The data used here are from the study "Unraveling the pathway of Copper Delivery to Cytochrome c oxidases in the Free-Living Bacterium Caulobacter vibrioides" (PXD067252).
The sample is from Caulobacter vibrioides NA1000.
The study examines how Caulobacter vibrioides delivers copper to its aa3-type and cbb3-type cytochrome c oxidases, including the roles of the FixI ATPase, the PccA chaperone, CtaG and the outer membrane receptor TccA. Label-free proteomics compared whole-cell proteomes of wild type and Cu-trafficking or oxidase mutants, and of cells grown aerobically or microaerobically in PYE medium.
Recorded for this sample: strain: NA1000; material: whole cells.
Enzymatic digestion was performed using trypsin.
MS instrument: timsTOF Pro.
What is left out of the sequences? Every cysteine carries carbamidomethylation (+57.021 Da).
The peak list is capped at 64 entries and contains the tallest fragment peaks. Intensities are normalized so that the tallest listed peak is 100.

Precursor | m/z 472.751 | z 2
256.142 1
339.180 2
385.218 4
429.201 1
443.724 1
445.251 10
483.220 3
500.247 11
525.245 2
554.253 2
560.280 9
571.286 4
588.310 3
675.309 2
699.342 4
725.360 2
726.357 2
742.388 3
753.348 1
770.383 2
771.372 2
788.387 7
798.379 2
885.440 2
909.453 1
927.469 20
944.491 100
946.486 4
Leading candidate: RIDDAQAR (0.99)
Molecular formula: C37H65N15O14
Matched intensity: 79%
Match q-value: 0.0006
From protein: Phosphoglucosamine mutase (glmM, B8GXK7)
Residues the ladder does not order: none
Peak annotations: 385.22 b3, 445.25 y4, 483.22 b4-NH3, 500.25 b4, 554.25 b5-NH3, 560.28 y5, 571.29 b5, 675.31 y6, 699.34 b6, 742.39 a7, 753.35 b7-NH3, 770.38 b7, 771.37 y7-NH3, 788.39 y7, 944.49 prec